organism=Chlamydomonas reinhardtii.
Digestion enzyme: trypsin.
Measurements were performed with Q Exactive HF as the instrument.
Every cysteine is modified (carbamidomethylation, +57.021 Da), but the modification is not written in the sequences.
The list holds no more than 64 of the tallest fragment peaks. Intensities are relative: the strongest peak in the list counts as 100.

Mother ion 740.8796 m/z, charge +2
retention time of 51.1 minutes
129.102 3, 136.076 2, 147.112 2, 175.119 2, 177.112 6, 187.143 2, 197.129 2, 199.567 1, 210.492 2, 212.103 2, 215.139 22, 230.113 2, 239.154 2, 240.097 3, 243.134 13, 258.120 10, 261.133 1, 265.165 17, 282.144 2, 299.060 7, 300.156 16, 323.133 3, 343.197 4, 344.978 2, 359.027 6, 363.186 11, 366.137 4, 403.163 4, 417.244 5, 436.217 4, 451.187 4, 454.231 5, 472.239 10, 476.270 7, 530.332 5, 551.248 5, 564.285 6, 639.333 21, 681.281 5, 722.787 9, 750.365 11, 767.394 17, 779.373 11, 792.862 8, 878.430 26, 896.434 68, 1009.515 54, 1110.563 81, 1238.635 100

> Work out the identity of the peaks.
147.112: y1
363.186: y3
476.270: y4
639.333: y5
767.394: y6
896.434: y7
1009.515: y8
1110.563: y9
1238.635: y11
243.134: b2
300.156: b3
472.239: b5
129.102: y1-H2O
750.365: y6-NH3
878.430: y7-H2O
282.144: b3-H2O
454.231: b5-H2O
215.139: a2
212.103: GAT-H2O internal
230.113: GAT internal
343.197: GATL internal
136.076: imm. Y

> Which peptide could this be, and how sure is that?
LEGATLEQYLSEK
Reliability: 99%
Close rivals: none in contention

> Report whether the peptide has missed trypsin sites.
No.

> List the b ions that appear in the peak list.
b2, b3 and b5.

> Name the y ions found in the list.
y1, y3, y4, y5, y6, y7, y8, y9 and y11.